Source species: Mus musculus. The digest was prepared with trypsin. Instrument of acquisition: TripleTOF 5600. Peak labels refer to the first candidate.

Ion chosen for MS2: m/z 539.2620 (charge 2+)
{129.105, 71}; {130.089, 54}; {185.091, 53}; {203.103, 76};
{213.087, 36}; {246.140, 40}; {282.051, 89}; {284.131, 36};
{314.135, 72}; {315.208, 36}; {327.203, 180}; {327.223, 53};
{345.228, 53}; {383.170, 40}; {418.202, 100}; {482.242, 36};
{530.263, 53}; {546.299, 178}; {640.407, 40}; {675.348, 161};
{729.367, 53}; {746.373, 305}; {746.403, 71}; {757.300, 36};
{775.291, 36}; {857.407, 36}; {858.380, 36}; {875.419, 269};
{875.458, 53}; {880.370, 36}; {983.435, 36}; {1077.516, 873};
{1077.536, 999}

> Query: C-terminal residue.
R = arginine.

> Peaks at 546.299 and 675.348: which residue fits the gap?
Subtraction gives 129.049, which matches the residue mass of glutamate (E) (129.043).

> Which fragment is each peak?
418.202 y3 +NER; 546.299 y4 +K; 675.348 y5 +E; 746.373 y6 +A; 875.419 y7 +E; 203.103 b2 +TT; 857.407 y7-H2O; 858.380 y7-NH3; 185.091 b2-H2O; 314.135 b3-H2O; 530.263 precursor-H2O^2; 1077.516 precursor

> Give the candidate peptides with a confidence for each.
TTEAEKNER (99%)

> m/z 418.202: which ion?
Ion y3 is the peak at m/z 418.202: the last 3 residues (NER), charge 1+.